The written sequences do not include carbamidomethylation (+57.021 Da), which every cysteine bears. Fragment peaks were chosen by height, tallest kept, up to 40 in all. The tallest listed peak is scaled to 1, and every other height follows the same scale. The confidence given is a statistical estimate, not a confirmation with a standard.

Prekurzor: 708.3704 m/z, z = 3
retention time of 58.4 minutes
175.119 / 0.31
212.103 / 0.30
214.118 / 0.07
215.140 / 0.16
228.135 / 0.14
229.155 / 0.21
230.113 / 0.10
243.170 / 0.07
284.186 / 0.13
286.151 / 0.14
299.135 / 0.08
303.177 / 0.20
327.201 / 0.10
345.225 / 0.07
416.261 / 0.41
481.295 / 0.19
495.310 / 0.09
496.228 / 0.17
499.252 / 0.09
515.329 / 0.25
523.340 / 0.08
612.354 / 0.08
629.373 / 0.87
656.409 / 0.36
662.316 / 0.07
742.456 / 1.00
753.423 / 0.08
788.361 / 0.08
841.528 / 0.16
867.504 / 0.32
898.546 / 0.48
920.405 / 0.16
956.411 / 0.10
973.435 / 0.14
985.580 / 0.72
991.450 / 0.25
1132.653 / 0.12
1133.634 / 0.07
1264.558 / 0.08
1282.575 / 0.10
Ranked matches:
1. GPGSSLYGSNAFSGVINVIQR (prob. 99%)
PTMs: none
Precursor mass error: +4.1 ppm
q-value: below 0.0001
Precursor neutral mass: 2122.089 Da
Marked peaks:
742.456 → y6+
629.373 → y5+
985.580 → y9+
898.546 → y8+
416.261 → y3+
175.119 → y1+
212.103 → b3+
515.329 → y4+
991.450 → b11+
303.177 → y2+
920.405 → b10+
841.528 → y7+
973.435 → b11-H2O+
228.135 → int(IN)
286.151 → y2-NH3+
1132.653 → y10+
1282.575 → b14+
327.201 → int(VIN)
499.252 → b6+
1264.558 → b14-H2O+
612.354 → y5-NH3+
788.361 → b9-H2O+
299.135 → b4+
662.316 → b7+
214.118 → int(NV)

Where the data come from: The sample under study is from Myxococcus xanthus DK 1622. Sample conditions: strain: DK1622 derivative. The proteins were cleaved with trypsin. MS instrument: Q Exactive.